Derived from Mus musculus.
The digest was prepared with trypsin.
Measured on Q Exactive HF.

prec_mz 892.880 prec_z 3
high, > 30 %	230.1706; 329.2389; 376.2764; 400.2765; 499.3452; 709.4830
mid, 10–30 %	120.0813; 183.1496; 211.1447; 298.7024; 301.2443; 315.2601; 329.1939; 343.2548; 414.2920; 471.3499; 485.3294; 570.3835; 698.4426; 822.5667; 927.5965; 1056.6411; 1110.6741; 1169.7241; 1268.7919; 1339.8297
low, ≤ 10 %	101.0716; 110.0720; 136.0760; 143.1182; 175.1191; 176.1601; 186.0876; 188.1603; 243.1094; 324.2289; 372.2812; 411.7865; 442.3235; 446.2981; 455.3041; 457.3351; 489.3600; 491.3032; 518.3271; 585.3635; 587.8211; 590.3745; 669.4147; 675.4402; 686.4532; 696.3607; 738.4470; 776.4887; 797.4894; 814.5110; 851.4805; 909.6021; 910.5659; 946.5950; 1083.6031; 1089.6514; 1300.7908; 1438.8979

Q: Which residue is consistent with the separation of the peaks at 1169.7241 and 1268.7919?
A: Subtraction gives 99.0678, which matches the residue mass of valine (V) (99.0684).

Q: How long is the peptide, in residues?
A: 22 residues in total.

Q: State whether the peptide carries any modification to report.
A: Yes, the following: a TMT 6/10/11-plex tag on the N-terminus and a TMT 6/10/11-plex tag on K19.

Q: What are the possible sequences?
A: [+229.1629]-VAVPLLSSGGQVAVLELQK[+229.1629]PGR
Estimated confidence: very strong, 99%

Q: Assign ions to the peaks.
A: 101.07 -> imm. Q | 175.12 -> y1 | 183.15 -> internal-PL-CO | 186.09 -> internal-GQ | 211.14 -> internal-PL | 230.17 -> cleaved tag | 243.11 -> internal-GGQ | 301.24 -> a1 | 324.23 -> internal-PLL | 329.19 -> y3 | 329.24 -> b1 | 372.28 -> a2 | 400.28 -> b2 | 471.35 -> a3 | 499.35 -> b3 | 585.36 -> y8²⁺ | 686.45 -> y4 | 709.48 -> b5 | 797.49 -> y5-NH3 | 814.51 -> y5 | 822.57 -> b6 | 909.60 -> b7 | 910.57 -> y6-NH3 | 927.60 -> y6 | 1056.64 -> y7 | 1089.65 -> y19²⁺ | 1110.67 -> b10 | 1169.72 -> y8 | 1268.79 -> y9 | 1339.83 -> y10 | 1438.90 -> y11

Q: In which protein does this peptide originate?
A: Coronin-7 (Coro7, Q9D2V7), residues 508 to 529.